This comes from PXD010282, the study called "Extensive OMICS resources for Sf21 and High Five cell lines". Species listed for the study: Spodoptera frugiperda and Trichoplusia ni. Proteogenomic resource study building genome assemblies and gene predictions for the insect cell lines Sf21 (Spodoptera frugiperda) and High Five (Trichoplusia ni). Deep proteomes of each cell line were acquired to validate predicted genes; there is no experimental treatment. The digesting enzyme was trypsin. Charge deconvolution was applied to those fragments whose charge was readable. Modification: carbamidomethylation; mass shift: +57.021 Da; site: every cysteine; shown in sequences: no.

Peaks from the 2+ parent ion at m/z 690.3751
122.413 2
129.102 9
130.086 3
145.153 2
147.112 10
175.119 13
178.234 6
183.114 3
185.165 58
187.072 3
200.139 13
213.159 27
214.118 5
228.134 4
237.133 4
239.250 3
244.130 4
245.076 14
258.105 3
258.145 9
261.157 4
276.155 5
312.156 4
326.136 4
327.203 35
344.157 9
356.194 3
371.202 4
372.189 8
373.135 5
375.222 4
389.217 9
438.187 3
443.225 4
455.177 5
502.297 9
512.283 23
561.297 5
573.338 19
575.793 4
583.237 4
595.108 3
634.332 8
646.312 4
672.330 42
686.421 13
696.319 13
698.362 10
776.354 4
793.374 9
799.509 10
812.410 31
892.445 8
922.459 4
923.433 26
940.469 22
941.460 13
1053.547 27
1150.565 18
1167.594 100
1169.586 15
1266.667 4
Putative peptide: IVNLQNWHVEK
Assignment confidence: almost certain, 99%
Mods: none; Elemental formula: C63H98N18O17; Theoretical neutral mass: 1378.7357 Da; Share of listed intensity explained: 62%; Protein match: Steroidogenic acute regulatory protein-like (LOC113499851, A0A7E5W6T1); Protein's organism: Trichoplusia ni
Fragment assignments:
1167.594: y9
185.165: a2
327.203: b3
812.410: y6
213.159: b2
1053.547: y8
923.433: y7-NH3
512.283: y4
940.469: y7
1150.565: y9-NH3
200.139: int NL-CO
147.112: y1
698.362: y5
258.145: y2-H2O
129.102: y1-H2O
214.118: int VN
276.155: y2
237.133: int HV
375.222: y3
228.134: int NL
1266.667: y10
922.459: y7-H2O
575.793: y9-NH3++
438.187: int NWH
356.194: int NLQ
130.086: y1-NH3